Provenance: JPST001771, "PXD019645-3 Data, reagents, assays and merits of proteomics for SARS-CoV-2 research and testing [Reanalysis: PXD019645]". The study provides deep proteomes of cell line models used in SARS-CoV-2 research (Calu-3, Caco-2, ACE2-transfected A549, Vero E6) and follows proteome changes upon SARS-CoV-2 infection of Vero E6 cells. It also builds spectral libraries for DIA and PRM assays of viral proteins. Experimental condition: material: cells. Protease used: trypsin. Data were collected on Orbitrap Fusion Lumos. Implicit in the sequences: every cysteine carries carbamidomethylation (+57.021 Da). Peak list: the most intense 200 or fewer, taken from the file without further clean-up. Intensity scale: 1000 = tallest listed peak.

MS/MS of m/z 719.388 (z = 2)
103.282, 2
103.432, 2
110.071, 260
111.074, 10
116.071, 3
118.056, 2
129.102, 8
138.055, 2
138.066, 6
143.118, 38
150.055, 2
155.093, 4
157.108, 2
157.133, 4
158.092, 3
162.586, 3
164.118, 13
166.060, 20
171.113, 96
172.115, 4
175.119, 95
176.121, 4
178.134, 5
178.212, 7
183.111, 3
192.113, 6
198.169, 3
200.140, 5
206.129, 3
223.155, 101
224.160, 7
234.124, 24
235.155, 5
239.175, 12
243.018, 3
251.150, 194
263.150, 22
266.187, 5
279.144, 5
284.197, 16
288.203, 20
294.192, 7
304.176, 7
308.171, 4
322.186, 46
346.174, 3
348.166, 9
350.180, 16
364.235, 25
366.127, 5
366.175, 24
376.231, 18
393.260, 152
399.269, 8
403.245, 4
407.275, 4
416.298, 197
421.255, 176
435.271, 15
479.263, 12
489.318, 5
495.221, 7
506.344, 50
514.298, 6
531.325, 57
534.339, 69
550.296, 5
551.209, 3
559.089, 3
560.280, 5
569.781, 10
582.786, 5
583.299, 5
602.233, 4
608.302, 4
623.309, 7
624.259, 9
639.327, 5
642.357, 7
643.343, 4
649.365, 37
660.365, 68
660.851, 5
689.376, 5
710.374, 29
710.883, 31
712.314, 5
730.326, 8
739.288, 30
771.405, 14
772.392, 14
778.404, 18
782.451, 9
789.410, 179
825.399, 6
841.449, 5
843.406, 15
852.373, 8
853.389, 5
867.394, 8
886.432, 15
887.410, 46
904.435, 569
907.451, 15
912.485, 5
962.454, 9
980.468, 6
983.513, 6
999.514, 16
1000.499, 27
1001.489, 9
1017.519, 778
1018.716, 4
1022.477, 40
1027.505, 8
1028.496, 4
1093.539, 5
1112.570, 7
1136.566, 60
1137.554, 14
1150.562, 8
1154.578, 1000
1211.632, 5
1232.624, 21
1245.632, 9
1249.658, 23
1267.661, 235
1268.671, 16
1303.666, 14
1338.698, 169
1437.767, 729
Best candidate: VALHLDEEDKLR, 99%
Modified residues: none
Chemical formula: C62H104N18O21
Share of listed intensity explained: 91%
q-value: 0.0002
Measured neutral mass: 1436.761 Da
Assignments: y9 (1154.578); y8 (1017.519); precursor (1437.767); y7 (904.435); imm H (110.071); y10 (1267.661); y3 (416.298); int(LH) (251.150); y6 (789.410); b4 (421.255); y11 (1338.698); a4 (393.260); int(LH-CO) (223.155); b2 (171.113); y1 (175.119); b5 (534.339); y5 (660.365); y9-H2O (1136.566); y4 (531.325); a5 (506.344); int(ALH) (322.186); y7-NH3 (887.410); b9 (1022.477); a2 (143.118); b6 (649.365); y8-NH3 (1000.499); int(LHL) (364.235); int(HLD) (366.175); y10-H2O (1249.658); y2 (288.203); b7 (778.404); y10 iso1 (1268.671); b3 (284.197); y8-H2O (999.514); y7-H2O (886.432); b8 (907.451); int(ALHL) (435.271); y6-H2O (771.405); y9-NH3 (1137.554); int(LHLD) (479.263); imm H iso1 (111.074); y3-NH3 (399.269); b10 (1150.562); y5-H2O (642.357); int(HLDE) (495.221); int(LH-CO) iso1 (224.160); y4-NH3 (514.298); b3-H2O (266.187); y11-H2O 2+ (660.851); y5-NH3 (643.343); y1 iso1 (176.121); b4-H2O (403.245); b2 iso1 (172.115); y1-NH3 (158.092); y1-H2O (157.108)